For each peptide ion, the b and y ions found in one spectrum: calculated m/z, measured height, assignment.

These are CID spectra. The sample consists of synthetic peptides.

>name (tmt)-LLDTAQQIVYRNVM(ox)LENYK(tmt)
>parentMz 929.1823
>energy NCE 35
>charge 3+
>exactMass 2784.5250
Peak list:
1222.146 [36] = y18++
1211.720 [18] = b9
1165.604 [36] = y17++
1124.104 [18] = b17++
1112.651 [18] = b8
1108.091 [45] = y16++
1067.082 [36] = b16++
1057.567 [9] = y15++
1022.048 [9] = y14++
999.567 [18] = b7
895.509 [18] = y5
893.990 [9] = y12++
872.501 [18] = b13++
871.509 [9] = b6
822.967 [18] = b12++
782.425 [18] = y4
743.450 [9] = b5
672.413 [9] = b4
653.382 [36] = y3
571.365 [100] = b3
539.339 [9] = y2
456.338 [18] = b2
376.276 [18] = y1
343.254 [18] = b1
//

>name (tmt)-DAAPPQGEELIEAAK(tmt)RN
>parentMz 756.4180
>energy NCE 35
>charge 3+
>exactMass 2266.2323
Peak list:
1479.753 [7] = b12
1458.811 [2] = y11
1350.710 [1] = b11
1272.747 [2] = y9
1237.626 [7] = b10
1143.705 [3] = y8
1124.542 [14] = b9
1030.621 [8] = y7
995.500 [10] = b8
990.046 [10] = b15++
962.029 [37] = y16++
926.510 [11] = y15++
917.537 [24] = y6
890.991 [74] = y14++
866.457 [4] = b7
842.465 [18] = y13++
809.435 [17] = b6
793.939 [3] = y12++
788.494 [10] = y5
729.909 [6] = y11++
717.457 [7] = y4
701.399 [4] = y10++
681.377 [2] = b5
646.420 [3] = y3
636.877 [16] = y9++
584.324 [8] = b4
572.356 [9] = y8++
515.814 [4] = y7++
487.271 [100] = b3
459.272 [17] = y6++
416.234 [39] = b2
394.751 [14] = y5++
345.197 [31] = b1
323.714 [3] = y3++
//

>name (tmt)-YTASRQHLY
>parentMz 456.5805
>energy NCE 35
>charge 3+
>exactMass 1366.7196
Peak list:
593.830 [15] = b8++
537.288 [100] = b7++
468.759 [2] = b6++
404.729 [1] = b5++
402.212 [17] = y6++
358.696 [7] = y5++
295.165 [5] = y2
182.081 [3] = y1
//

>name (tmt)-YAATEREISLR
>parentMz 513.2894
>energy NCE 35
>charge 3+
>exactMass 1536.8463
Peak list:
765.398 [20] = b5
682.375 [100] = b10++
636.355 [20] = b4
625.833 [50] = b9++
617.362 [70] = y5
582.317 [20] = b8++
573.317 [20] = y10++
535.308 [30] = b3
525.775 [20] = b7++
488.319 [60] = y4
464.271 [20] = b2
461.253 [30] = b6++
393.234 [10] = b1
387.235 [50] = y6++
375.235 [20] = y3
175.119 [30] = y1
//

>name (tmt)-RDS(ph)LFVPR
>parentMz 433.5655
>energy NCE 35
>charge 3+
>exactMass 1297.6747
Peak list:
798.391 [6] = y6
781.381 [2] = b4
668.297 [1] = b3
631.393 [43] = y5
562.789 [6] = b7++
518.309 [44] = y4
514.262 [24] = b6++
501.298 [4] = b2
464.728 [37] = b5++
457.213 [2] = y7++
399.699 [4] = y6++
391.194 [10] = b4++
386.271 [5] = b1
371.240 [71] = y3
334.652 [28] = b3++
316.200 [1] = y5++
272.172 [21] = y2
259.658 [1] = y4++
251.153 [100] = b2++
193.639 [6] = b1++
186.124 [1] = y3++
175.119 [7] = y1
//